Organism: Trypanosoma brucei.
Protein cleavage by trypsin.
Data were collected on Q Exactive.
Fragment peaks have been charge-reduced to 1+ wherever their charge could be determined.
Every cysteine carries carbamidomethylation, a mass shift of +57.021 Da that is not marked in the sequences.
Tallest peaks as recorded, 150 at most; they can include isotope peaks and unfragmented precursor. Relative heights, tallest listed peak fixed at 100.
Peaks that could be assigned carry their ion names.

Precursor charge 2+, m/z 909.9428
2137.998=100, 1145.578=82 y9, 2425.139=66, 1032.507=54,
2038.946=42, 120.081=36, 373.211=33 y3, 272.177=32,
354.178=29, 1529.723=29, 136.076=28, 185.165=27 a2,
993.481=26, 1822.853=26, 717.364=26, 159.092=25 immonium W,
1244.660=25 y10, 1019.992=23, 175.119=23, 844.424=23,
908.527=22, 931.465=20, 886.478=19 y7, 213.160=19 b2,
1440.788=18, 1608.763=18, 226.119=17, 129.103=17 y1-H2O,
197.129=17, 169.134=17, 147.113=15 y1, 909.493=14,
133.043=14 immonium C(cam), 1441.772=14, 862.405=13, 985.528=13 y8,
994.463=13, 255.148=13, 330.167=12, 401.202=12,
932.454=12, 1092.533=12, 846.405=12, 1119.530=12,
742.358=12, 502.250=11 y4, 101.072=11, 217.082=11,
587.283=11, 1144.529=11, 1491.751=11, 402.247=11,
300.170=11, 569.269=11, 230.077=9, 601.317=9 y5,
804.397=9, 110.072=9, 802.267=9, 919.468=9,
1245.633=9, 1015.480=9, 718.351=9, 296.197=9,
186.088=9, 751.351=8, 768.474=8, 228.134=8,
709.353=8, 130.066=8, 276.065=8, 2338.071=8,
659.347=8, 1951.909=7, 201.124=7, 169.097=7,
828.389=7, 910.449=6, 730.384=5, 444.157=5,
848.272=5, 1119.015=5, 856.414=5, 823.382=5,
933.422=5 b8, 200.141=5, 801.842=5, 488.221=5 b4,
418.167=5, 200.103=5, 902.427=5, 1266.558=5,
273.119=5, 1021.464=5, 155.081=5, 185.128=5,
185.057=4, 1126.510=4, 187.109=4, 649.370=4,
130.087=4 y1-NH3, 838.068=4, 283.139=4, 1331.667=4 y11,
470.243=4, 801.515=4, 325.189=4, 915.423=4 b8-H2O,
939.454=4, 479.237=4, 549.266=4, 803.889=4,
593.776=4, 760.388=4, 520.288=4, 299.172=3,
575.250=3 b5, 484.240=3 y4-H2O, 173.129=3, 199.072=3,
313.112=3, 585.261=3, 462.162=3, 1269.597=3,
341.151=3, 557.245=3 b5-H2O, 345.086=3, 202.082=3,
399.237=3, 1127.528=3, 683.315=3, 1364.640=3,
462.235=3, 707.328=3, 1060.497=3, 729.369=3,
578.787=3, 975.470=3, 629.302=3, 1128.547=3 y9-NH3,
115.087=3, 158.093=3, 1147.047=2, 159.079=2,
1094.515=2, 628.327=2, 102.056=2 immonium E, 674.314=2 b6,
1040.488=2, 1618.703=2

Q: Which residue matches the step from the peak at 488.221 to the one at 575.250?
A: The gap equals 87.029 and corresponds to serine (S), which has a residue mass of 87.032.

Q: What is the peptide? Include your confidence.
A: VLCDSVCVWVVEPEK 0.99

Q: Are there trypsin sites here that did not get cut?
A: Count: 0.

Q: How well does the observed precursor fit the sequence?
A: The m/z should be 909.9419 in theory, so the error is +1.0 ppm.

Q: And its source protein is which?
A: RNA-binding protein (Tb11.01.5820, Q382B5), residues 260 to 274.